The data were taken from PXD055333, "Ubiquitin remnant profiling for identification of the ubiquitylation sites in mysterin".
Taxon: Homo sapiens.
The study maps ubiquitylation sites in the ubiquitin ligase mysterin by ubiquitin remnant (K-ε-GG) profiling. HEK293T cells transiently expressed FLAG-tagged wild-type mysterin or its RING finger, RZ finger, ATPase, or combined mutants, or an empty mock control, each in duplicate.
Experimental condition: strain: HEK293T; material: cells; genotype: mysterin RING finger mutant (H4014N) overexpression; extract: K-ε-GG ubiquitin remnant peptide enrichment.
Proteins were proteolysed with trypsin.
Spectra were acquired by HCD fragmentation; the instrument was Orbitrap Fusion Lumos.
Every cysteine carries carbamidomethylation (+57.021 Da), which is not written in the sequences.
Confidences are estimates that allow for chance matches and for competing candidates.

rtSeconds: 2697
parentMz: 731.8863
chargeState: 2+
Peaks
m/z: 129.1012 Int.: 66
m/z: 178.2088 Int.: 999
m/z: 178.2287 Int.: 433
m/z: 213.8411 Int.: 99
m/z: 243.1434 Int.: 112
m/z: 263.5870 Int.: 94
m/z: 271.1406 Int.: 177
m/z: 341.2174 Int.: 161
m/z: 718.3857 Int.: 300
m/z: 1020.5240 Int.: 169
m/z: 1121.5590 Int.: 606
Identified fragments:
1121.56  y10
718.39  y6
1020.52  y9
First choice: VK[+114.0429]TSSQPGFLER (fairly high, 90%)
Modifications: a diglycine remnant of ubiquitin on K2 | Precursor mass error: +0.3 ppm | Share of listed intensity explained: 33% | Backbone bonds with an ion: 3 of 11 | Protein: Transmembrane protein 43 (TMEM43, Q9BTV4) | Location: 17-28 | Neutral mass: 1461.758 Da | Stretches of unproven order: V1-K2, S4-Q6, P7-R12